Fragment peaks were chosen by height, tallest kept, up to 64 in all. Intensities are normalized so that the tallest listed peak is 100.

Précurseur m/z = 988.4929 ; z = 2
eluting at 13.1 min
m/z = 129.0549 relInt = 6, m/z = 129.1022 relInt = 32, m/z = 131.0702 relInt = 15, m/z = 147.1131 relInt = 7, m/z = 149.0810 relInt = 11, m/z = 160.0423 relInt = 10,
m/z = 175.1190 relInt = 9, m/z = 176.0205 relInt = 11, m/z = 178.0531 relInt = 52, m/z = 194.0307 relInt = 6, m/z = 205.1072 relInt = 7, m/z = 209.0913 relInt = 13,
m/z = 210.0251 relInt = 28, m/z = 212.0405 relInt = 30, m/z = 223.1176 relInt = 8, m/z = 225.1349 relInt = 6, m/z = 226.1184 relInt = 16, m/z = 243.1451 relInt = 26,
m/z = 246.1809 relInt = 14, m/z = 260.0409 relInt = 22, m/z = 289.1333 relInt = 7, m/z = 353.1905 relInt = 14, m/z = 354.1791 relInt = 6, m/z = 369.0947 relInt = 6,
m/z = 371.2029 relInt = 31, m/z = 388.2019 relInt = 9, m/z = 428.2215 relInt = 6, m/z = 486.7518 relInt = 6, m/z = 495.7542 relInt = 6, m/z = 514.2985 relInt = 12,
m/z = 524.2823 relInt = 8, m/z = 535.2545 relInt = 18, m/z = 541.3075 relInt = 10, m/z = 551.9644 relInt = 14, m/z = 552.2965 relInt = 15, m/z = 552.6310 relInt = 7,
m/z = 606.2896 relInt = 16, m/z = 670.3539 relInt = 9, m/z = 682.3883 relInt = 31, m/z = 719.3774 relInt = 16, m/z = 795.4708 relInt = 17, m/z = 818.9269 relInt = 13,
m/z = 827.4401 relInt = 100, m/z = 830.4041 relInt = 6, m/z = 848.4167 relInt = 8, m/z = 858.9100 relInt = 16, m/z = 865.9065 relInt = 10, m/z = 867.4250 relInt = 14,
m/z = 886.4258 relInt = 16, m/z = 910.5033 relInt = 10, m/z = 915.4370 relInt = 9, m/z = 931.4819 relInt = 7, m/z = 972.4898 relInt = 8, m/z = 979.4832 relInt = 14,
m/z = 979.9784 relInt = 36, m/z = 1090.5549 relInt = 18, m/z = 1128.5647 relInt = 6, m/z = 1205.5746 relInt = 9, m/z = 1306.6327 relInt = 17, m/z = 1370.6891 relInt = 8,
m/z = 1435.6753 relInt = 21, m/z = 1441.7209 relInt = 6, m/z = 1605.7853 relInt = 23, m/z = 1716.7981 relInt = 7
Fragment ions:
ion	m/z
y_1 +K	147.11
y_2 +V	246.18
y_4 +C[Carbamidomethyl]E	535.25
y_5 +A	606.29
y_6 +L	719.38
y_7 +E	848.42
y_9 +NK	1090.55
y_10 +D	1205.57
y_11 +T	1306.63
y_12 +E	1435.68
y_14 +GL	1605.79
y_15 2+ +Q	867.43
y_16 2+ +K	931.48
b_2 +NK	243.15
b_3 +Q	371.20
b_4 +G	428.22
b_5 +L	541.31
b_6 +E	670.35
b_8 +TD	886.43
b_10 +NK	1128.56
b_12 +EL	1370.69
b_13 +A	1441.72
b_15 2+ +C[Carbamidomethyl]E	865.91
b_16 2+ +V	915.44
y_1-H2O	129.10
y_7-H2O	830.40
y_15-NH3	1716.80
y_15-NH3 2+	858.91
b_2-H2O	225.13
b_2-NH3	226.12
b_3-H2O	353.19
b_3-NH3	354.18
b_5-NH3	524.28
prec-H2O 2+	979.48
prec-NH3 2+	979.98
Hits:
1. NKQGLETDNKELAC[Carbamidomethyl]EVK (99%)
PTMs: carbamidomethylation on C14
Precursor neutral mass: 1974.971 Da
Order not fixed by the main ion series: N9-K10, C14-E15

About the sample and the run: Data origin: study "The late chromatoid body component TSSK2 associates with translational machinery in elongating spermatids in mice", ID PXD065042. Species: Mus musculus. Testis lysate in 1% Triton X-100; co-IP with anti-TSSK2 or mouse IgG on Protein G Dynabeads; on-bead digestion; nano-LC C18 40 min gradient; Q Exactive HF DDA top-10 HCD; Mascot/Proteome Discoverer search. Sample details: strain: C57BL/6; material: testis lysate; treatment: anti-TSSK2 immunoprecipitation; extract: co-immunoprecipitation on Protein G beads. Proteolysis: trypsin. Note that the data were acquired on Q Exactive HF with HCD fragmentation.